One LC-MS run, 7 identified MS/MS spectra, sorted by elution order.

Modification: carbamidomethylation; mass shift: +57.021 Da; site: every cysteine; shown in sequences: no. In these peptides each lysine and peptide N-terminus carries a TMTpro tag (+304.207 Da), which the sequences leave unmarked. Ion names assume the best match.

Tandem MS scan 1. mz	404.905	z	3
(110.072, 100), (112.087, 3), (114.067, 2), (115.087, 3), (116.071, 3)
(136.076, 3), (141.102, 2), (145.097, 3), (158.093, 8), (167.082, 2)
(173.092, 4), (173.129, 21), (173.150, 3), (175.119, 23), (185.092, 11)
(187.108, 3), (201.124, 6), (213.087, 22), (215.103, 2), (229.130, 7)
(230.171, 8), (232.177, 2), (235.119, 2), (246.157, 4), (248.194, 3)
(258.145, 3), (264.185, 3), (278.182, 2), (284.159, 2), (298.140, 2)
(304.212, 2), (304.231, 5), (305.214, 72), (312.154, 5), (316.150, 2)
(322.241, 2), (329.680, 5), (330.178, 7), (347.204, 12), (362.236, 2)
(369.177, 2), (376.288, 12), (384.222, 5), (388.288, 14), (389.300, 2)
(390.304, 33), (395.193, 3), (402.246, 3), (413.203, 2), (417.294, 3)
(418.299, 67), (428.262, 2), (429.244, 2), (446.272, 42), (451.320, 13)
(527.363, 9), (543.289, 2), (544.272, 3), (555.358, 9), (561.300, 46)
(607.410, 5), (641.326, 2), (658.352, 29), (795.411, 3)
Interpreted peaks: 175.119 (y1+ +R), 246.157 (y2+ +A), 347.204 (y3+ +T), 446.272 (y4+ +V), 561.300 (y5+ +D), 658.352 (y6+ +P), 329.680 (y6++), 795.411 (y7+ +H), 418.299 (b1+ +L), 555.358 (b2+ +H), 278.182 (b2++), 384.222 (b4++ +PD), 158.093 (y1-NH3+), 229.130 (y2-NH3+), 330.178 (y3-NH3+), 428.262 (y4-H2O+), 429.244 (y4-NH3+), 543.289 (y5-H2O+), 544.272 (y5-NH3+), 641.326 (y6-NH3+), 390.304 (a1+), 527.363 (a2+), 145.097 (int(TA-CO)), 173.092 (int(TA)), 173.129 (int(VT-CO)), 185.092 (int(PD-CO)), 187.108 (int(DV-CO)), 201.124 (int(VT)), 213.087 (int(PD)), 215.103 (int(DV)), 235.119 (int(HP)), 298.140 (int(DVT-H2O)), 312.154 (int(PDV)), 316.150 (int(DVT)), 413.203 (int(PDVT)), 110.072 (immonium H), 112.087 (immonium R-NH3), 305.214 (tag ion)
Sequence: LHPDVTAR, probability 99%

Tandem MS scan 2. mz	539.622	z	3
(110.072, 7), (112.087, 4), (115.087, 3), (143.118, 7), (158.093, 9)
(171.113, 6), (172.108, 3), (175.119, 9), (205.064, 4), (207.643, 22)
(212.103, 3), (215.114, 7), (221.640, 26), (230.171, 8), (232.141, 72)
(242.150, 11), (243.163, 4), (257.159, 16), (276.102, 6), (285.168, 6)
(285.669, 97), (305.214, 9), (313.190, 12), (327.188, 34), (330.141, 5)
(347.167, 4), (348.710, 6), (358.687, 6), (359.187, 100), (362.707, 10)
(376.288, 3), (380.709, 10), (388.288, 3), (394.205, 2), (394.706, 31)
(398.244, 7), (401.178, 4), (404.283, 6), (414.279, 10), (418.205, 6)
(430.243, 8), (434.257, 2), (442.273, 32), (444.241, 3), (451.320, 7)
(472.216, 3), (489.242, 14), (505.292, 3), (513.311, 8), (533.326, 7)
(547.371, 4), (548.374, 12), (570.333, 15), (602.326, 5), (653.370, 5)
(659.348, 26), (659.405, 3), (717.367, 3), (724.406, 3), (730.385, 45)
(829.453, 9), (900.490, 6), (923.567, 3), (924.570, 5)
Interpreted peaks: 175.119 (y1+ +R), 232.141 (y2+ +G), 347.167 (y3+ +D), 418.205 (y4+ +A), 489.242 (y5+ +A), 602.326 (y6+ +L), 659.348 (y7+ +G), 730.385 (y8+ +A), 829.453 (y9+ +V), 900.490 (y10+ +A), 442.273 (b1+ +H), 221.640 (b1++), 513.311 (b2+ +A), 257.159 (b2++), 570.333 (b3+ +G), 285.669 (b3++), 717.367 (b4+ +M(ox)), 359.187 (b4++), 394.706 (b5++ +A), 444.241 (b6++ +V), 158.093 (y1-NH3+), 215.114 (y2-NH3+), 330.141 (y3-NH3+), 401.178 (y4-NH3+), 472.216 (y5-NH3+), 653.370 (b4-CH4SO+), 724.406 (b5-CH4SO+), 414.279 (a1+), 143.118 (int(AV-CO)), 171.113 (int(AV)), 205.064 (int(GM(ox))), 242.150 (int(AVA)), 276.102 (int(AGM(ox))), 313.190 (int(AGLA)), 110.072 (immonium H), 112.087 (immonium R-NH3), 305.214 (tag ion)
Sequence: HAGM(ox)AVAGLAADGR, probability 99%

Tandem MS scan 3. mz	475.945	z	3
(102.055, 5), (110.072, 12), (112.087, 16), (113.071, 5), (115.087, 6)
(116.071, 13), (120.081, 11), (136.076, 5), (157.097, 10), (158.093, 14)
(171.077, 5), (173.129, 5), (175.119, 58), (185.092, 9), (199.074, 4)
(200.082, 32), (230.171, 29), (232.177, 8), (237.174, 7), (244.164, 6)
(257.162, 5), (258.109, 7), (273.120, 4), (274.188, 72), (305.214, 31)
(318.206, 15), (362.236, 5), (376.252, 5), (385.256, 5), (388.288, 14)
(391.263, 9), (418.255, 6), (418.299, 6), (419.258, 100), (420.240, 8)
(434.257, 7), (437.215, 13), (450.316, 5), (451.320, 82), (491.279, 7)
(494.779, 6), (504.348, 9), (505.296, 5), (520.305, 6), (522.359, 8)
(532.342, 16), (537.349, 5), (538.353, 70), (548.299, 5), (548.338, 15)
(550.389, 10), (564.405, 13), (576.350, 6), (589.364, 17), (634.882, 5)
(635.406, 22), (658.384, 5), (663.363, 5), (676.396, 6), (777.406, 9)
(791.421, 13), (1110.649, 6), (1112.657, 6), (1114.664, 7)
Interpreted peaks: 451.320 (y1+ +K), 538.353 (y2+ +S), 635.406 (y3+ +P), 318.206 (y3++), 419.258 (b1+ +N), 532.342 (b2+ +L), 589.364 (b3+ +G), 676.396 (b4+ +S), 791.421 (b5+ +D), 658.384 (b4-H2O+), 391.263 (a1+), 504.348 (a2+), 305.214 (tag ion)
Sequence: NLGSDPSK, probability 99%

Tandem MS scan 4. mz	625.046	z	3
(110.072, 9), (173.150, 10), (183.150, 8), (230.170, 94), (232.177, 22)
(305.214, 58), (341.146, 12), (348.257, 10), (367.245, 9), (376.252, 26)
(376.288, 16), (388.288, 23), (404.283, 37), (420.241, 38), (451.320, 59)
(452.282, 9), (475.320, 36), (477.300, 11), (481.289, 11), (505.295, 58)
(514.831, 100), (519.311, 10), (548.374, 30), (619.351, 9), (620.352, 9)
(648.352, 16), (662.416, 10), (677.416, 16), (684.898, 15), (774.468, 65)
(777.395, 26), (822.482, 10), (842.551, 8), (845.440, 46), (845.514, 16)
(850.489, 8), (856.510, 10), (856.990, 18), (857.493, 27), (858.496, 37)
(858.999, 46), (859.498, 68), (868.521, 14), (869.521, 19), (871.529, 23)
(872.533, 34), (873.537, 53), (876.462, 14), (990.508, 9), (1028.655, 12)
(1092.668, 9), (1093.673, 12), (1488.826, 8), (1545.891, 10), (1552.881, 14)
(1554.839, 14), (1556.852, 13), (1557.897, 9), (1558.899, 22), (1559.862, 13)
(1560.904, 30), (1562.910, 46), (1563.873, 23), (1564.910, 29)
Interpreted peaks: 451.320 (y1+ +K), 420.241 (b1+ +D), 519.311 (b2+ +V), 648.352 (b3+ +E), 777.395 (b4+ +E), 876.462 (b5+ +V), 990.508 (b6+ +N), 620.352 (a3+), 305.214 (tag ion)
Sequence: DVEEVNKK, probability 90%

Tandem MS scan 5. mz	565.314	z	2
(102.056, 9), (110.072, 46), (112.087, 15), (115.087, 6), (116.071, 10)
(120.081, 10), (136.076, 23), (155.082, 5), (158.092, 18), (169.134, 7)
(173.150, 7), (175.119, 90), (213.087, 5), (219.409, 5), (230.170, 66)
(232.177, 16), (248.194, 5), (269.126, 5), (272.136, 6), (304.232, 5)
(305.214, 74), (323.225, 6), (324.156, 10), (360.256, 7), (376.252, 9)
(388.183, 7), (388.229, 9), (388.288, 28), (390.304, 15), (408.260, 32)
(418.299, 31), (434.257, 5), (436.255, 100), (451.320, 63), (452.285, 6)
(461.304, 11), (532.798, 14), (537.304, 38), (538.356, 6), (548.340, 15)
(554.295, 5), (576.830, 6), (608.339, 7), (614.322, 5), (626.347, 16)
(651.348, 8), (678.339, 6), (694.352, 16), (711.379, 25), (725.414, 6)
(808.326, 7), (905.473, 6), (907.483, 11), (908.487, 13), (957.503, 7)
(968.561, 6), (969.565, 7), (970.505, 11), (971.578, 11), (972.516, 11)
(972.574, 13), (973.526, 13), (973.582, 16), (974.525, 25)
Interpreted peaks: 175.119 (y1+ +R), 678.339 (y6+), 452.285 (b1+ +F), 626.347 (b3+ +SS), 725.414 (b4+ +V), 158.092 (y1-NH3+), 388.183 (y3-NH3+), 608.339 (b3-H2O+), 102.056 (immonium E), 112.087 (immonium R-NH3), 120.081 (immonium F), 305.214 (tag ion)
Sequence: FSSVTER, probability 95%

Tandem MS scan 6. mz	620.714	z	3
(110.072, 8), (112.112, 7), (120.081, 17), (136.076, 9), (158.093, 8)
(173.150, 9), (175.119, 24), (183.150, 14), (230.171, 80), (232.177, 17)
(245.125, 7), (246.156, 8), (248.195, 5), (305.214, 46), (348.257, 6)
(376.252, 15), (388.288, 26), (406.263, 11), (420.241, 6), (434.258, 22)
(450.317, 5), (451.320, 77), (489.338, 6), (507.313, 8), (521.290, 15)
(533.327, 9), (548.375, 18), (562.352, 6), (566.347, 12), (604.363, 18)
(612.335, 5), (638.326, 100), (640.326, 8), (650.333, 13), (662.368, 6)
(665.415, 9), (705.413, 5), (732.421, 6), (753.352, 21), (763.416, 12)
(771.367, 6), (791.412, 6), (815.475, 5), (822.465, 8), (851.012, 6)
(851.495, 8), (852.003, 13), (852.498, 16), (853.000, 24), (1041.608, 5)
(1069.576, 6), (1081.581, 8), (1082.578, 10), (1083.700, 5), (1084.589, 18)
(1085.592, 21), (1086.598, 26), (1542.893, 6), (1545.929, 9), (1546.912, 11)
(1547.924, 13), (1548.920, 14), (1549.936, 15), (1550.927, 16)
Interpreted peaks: 451.320 (y1+ +K), 566.347 (y2+ +D), 665.415 (y3+ +V), 406.263 (b1+ +T), 521.290 (b2+ +D), 650.333 (b3+ +E), 763.416 (b4+ +I), 705.413 (b7++ +KVD), 305.214 (tag ion)
Sequence: TDEIKVDK, probability 99%

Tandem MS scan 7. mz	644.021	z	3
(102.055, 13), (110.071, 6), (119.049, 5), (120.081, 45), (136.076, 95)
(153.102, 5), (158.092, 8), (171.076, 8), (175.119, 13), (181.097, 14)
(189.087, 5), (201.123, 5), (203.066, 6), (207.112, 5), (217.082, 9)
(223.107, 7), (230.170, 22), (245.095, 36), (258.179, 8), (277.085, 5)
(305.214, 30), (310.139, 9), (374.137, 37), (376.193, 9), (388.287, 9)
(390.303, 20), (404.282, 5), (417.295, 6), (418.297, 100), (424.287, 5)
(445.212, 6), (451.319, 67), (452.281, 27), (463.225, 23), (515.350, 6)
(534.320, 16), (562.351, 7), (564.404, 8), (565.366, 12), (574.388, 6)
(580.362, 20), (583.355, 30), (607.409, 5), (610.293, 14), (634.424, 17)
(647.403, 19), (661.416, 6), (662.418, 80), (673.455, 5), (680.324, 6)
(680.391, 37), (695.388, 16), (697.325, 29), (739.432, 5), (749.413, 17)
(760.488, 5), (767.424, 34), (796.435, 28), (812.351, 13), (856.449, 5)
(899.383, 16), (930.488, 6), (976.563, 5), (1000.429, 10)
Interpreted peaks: 451.319 (y1+ +K), 580.362 (y2+ +E), 695.388 (y3+ +D), 796.435 (y4+ +T), 418.297 (b1+ +I), 515.350 (b2+ +P), 662.418 (b3+ +F), 562.351 (y2-H2O+), 390.303 (a1+), 634.424 (a3+), 374.137 (int(PM(ox)E)), 102.055 (immonium E), 120.081 (immonium F), 305.214 (tag ion)
Sequence: IPFPM(ox)EVTDEK, probability 99%
Another precursor seems to contribute: FLDSYTSDSFSSGGR, charge 3, m/z 643.98; its peaks: 175.119 (y1+), 376.193 (y4+), 463.225 (y5+), 565.366 (b2+), 610.293 (y6+), 680.391 (b3+), 697.325 (y7+), 767.424 (b4+), 812.351 (y8+), 899.383 (y9+), 930.488 (b5+), 1000.429 (y10+)

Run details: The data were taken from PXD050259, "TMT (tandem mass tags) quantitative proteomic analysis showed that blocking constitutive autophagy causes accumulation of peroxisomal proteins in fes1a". organism=Arabidopsis thaliana. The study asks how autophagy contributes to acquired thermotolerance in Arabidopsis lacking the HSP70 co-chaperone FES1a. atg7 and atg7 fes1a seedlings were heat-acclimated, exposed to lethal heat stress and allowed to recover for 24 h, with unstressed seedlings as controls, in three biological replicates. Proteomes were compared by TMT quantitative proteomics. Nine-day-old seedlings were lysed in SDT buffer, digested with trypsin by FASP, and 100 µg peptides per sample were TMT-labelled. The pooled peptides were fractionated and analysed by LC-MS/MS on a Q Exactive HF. The sample: material: seedlings; medium: MS solid medium. The proteins underwent trypsin digestion. MS2 spectra: HCD, acquired on Q Exactive HF.